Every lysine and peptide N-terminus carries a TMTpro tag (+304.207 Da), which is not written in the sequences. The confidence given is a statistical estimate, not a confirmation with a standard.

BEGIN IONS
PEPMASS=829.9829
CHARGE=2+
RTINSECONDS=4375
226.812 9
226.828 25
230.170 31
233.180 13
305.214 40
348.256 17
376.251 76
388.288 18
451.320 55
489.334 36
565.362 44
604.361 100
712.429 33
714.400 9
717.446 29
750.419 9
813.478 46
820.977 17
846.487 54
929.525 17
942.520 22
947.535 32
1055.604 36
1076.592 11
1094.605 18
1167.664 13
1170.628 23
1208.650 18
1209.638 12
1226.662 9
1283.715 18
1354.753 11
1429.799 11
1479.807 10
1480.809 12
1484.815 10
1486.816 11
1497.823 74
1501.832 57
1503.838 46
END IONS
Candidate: AIDLETFNK, 0.99
PTMs: only the fixed ones
Theoretical neutral mass: 1657.9536 Da
Error: -1.4 ppm
Bond coverage: 8 of 8
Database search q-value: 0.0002
Measured neutral mass: 1657.951 Da
Fragment annotation: 451.320 is y1; 565.362 is y2; 712.429 is y3; 813.478 is y4; 942.520 is y5; 1055.604 is y6; 1170.628 is y7; 1283.715 is y8; 376.251 is b1; 489.334 is b2; 604.361 is b3; 717.446 is b4; 846.487 is b5; 947.535 is b6; 1094.605 is b7; 1208.650 is b8; 929.525 is b6-H2O; 1076.592 is b7-H2O; 348.256 is a1; 820.977 is prec-H2O++; 305.214 is whole tag

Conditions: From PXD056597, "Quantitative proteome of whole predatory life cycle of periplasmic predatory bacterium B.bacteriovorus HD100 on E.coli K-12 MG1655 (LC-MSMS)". Species sampled: Bdellovibrio bacteriovorus HD100. Sample details: strain: HD100 and K-12 MG1655; material: cell pellet; genotype: wild type; medium: Ca/HEPES buffer. The sample was digested using trypsin. The mass spectrometer used for acquisition was Orbitrap Fusion Lumos.